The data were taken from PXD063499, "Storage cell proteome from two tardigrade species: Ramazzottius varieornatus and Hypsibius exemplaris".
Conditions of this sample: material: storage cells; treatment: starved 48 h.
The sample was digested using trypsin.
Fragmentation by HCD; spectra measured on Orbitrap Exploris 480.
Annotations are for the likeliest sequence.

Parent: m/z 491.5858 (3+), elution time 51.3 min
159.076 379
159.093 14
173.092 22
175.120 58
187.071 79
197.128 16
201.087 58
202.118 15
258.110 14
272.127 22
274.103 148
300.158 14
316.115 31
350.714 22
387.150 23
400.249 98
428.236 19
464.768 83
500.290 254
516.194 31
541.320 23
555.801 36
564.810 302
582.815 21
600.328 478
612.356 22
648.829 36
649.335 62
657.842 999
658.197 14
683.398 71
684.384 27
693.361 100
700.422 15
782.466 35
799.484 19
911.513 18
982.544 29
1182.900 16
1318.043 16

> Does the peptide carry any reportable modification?
No.

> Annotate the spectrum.
  175.120 y1 +R
  700.422 y6
  350.714 y6++
  799.484 y7 +V
  400.249 y7++
  464.768 y8++ +E
  500.290 y9++ +A
  564.810 y10++ +E
  600.328 y11++ +A
  657.842 y12++ +D
  693.361 y13++ +A
  159.076 b2 +SA
  274.103 b3 +D
  428.236 y3-NH3
  541.320 y4-NH3
  612.356 y5-NH3
  683.398 y6-NH3
  782.466 y7-NH3
  911.513 y8-NH3
  982.544 y9-NH3
  555.801 y10-H2O++
  649.335 y12-NH3++
  173.092 internal AE-CO
  187.071 internal AD
  201.087 internal AE
  258.110 internal ADA
  272.127 internal AEA
  300.158 internal AEV
  316.115 internal DAE
  387.150 internal ADAE

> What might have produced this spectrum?
SADAEAEVAALNRR (confidence 99%)

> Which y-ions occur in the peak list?
y1, y6, y7, y8, y9, y10, y11, y12 and y13.